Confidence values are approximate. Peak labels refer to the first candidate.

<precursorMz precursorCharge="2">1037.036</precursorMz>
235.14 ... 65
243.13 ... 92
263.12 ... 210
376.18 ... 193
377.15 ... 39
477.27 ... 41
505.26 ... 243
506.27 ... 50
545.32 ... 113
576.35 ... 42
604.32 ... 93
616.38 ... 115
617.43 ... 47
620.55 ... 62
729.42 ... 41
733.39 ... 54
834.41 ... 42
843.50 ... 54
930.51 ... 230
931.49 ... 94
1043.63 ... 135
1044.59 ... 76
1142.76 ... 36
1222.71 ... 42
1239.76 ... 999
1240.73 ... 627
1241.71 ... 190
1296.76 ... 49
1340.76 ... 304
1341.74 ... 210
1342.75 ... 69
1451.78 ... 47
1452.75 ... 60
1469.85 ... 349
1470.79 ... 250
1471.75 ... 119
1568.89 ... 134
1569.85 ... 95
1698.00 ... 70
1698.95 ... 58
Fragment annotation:
545.32	y6
616.38	y7
729.42	y8
843.50	y9
930.51	y10
1043.63	y11
1142.76	y12
1239.76	y13
620.55	y13^2
1340.76	y14
1469.85	y15
1568.89	y16
1698.00	y17
263.12	b2
376.18	b3
505.26	b4
604.32	b5
733.39	b6
834.41	b7
931.49	b8
1222.71	y13-NH3
1451.78	y15-H2O
1452.75	y15-NH3
235.14	a2
477.27	a4
576.35	a5
377.15	b3 M+1
506.27	b4 M+1
617.43	y7 M+1
1044.59	y11 M+1
1240.73	y13 M+1
1341.74	y14 M+1
1470.79	y15 M+1
1569.85	y16 M+1
1698.95	y17 M+1
Peptide candidates:
1. DFIEVETPVLSNLAGGANAR (very strong)
Mods: none | Chemical formula: C90H145N25O31 | Calculated monoisotopic mass: 2072.0538 Da | Matched intensity: 91% | Cleavages seen: 13 of 19 | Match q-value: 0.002 | Neutral mass: 2072.057 Da

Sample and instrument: Sample conditions: organism: enrichment culture (Acetobacterium wieringae and Comamonas sp.); material: cells; medium: H2/bicarbonate minimal medium; treatment: isoprene; time: 10 days. Protein cleavage by trypsin. Acquisition details: instrument Orbitrap Fusion Lumos, fragmentation HCD. MS2 resolution: low (0.5 m/z tolerance).